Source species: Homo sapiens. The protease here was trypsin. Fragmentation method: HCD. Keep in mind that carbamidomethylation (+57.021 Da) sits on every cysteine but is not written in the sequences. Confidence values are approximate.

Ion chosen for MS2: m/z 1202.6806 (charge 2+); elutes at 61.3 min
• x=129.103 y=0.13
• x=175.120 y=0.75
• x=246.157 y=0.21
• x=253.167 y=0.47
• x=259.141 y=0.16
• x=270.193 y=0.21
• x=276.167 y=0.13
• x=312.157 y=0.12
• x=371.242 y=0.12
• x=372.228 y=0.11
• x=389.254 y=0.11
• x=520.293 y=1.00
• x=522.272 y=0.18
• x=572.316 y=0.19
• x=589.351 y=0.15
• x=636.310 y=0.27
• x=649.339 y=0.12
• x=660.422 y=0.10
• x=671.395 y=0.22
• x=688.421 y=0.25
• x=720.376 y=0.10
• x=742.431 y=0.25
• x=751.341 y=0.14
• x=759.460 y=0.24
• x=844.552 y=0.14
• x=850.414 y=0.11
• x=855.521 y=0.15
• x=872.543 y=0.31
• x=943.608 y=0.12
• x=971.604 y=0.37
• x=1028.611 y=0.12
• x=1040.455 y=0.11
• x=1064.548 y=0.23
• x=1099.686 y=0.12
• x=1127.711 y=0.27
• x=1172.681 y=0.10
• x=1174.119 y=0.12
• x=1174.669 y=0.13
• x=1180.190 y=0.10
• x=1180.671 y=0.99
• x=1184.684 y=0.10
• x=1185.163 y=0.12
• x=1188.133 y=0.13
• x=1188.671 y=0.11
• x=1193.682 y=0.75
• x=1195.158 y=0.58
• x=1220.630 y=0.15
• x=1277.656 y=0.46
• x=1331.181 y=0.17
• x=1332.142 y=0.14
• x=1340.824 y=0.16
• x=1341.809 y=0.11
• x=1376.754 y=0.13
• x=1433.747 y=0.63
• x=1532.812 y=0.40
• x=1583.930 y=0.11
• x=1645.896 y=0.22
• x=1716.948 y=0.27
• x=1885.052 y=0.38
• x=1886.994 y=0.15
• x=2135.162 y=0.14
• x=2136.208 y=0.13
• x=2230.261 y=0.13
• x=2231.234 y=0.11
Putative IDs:
* IRTFAVAIVGVGGVGSVTAEMLTR | 99%
PTMs: none
Explained intensity: 67%
Species: Homo sapiens
Neutral mass: 2403.347 Da
Residues whose order the peaks leave open: I1-R2, F4-A5, G13-V14, G15-V17
Fragment assignments:
m/z 520.29: y4
m/z 1193.68: precursor-H2O^2+
m/z 175.12: y1
m/z 1433.75: y15
m/z 253.17: b2-NH3
m/z 1277.66: y13
m/z 1532.81: y16
m/z 1885.05: b20
m/z 971.60: b9
m/z 872.54: b8
m/z 1127.71: b11
m/z 1716.95: y18
m/z 742.43: b7-NH3
m/z 688.42: b6
m/z 759.46: b7
m/z 1064.55: y10
m/z 671.40: b6-NH3
m/z 1645.90: y17
m/z 270.19: b2
m/z 572.32: b5-NH3
m/z 259.14: y2-NH3
m/z 1340.82: b14
m/z 1220.63: y12
m/z 589.35: b5
m/z 855.52: b8-NH3
m/z 2135.16: y22
m/z 276.17: y2
m/z 2230.26: b23
m/z 1028.61: b10
m/z 649.34: y5
m/z 371.24: b3
m/z 943.61: a9
m/z 1583.93: b17
m/z 389.25: y3
m/z 372.23: y3-NH3
m/z 660.42: a6
m/z 720.38: y6